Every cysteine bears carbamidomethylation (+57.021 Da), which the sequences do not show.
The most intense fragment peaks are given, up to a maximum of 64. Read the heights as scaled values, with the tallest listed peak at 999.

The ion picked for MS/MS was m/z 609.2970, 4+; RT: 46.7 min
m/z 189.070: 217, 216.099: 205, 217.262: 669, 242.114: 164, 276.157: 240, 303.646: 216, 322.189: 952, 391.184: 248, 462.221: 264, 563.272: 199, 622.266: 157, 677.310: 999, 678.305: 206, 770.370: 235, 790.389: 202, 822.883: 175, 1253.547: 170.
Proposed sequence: IAHPDDVKSHYYFAINTADEK, strong
Modified residues: none; Theoretical neutral mass: 2433.1601 Da; Precursor mass error: -0.5 ppm; Share of listed intensity explained: 63%; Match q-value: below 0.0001; From protein: Homoserine dehydrogenase (IGS65_003390, A0AAX1K4B2); Protein positions: 340-360; Species: Streptococcus mutans; Measured neutral mass: 2433.159 Da
Assignments:
y2 276.157
y3 391.184
y4 462.221
y5 563.272
y6 677.310
y7 790.389
b3 322.189
b14^2 822.883
NT internal 216.099

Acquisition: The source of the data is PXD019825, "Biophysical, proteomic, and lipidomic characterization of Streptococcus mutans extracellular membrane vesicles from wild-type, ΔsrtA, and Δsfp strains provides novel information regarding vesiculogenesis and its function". Source organism: Streptococcus mutans serotype C. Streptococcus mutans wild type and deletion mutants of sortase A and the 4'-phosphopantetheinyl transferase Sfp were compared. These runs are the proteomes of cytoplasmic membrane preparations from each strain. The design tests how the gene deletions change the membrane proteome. Conditions of this sample: material: cytoplasmic membrane; medium: Terleckyj defined medium; genotype: sfp deletion. Digestion enzyme: trypsin. Note that the instrument was Q Exactive HF.